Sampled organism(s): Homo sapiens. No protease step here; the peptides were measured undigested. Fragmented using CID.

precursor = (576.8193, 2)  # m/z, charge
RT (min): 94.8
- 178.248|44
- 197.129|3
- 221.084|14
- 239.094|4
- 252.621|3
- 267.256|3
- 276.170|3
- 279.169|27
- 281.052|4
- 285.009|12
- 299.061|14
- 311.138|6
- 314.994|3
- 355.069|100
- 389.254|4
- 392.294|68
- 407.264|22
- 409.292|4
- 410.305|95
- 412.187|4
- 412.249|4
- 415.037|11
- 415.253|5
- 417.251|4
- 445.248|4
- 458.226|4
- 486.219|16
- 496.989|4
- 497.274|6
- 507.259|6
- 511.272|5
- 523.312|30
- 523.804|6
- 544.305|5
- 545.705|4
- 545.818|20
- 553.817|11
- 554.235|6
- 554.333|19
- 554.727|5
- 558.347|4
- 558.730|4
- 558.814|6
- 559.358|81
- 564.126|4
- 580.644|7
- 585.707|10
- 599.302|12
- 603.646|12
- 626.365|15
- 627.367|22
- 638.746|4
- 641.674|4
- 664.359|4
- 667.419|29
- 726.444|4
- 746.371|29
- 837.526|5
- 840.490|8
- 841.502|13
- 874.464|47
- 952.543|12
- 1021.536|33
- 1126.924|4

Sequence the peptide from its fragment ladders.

Precursor m/z = 576.8193, charge = 2+, neutral mass = 1151.624 Da.

y series | from C-terminus | start H2O + H+ (19.018):
y2 279.169: +260.151 = a gap that fits F + L/I (order open)
y3 407.264: +128.095 = K
y4 554.333: +147.069 = F
y5 667.419: +113.086 = L/I
y7 837.526: +170.107 = a gap that fits A + V, or G + L/I (order open)
y8 952.543: +115.017 = D
The whole peptide (MH+) lies 200.09 above the last y ion, matching a gap that fits A + E (order open)

Beginning at a proton (1.007), read the b ions from the N-terminus:
b? 486.219: +485.212 = an unresolved gap
b? 599.302: +113.083 = L/I
b? 746.371: +147.069 = F
b? 874.464: +128.093 = K
b? 1021.536: +147.072 = F
MH+ - H2O - last b ion: 113.08 = L/I

What the steps support is <200.09>D<170.107>LFKFL; they leave the rest open. Each L may be isoleucine.

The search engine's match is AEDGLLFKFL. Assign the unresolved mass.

AE accounts for the 200.09 gap (calc. 200.080).
GL accounts for the 170.107 gap (calc. 170.106).
Calculated mass 1151.623 Da; observed 1151.624 Da.

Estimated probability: 0.99
Peak annotations:
- b8, 874.464
- b9, 1021.536
- b7, 746.371
- y5, 667.419
- y2, 279.169
- y3, 407.264
- y4, 554.333
- b5, 486.219
- y8, 952.543
- b6, 599.302
- b9^2, 511.272
- y7, 837.526
- a5, 458.226
- y3-H2O, 389.254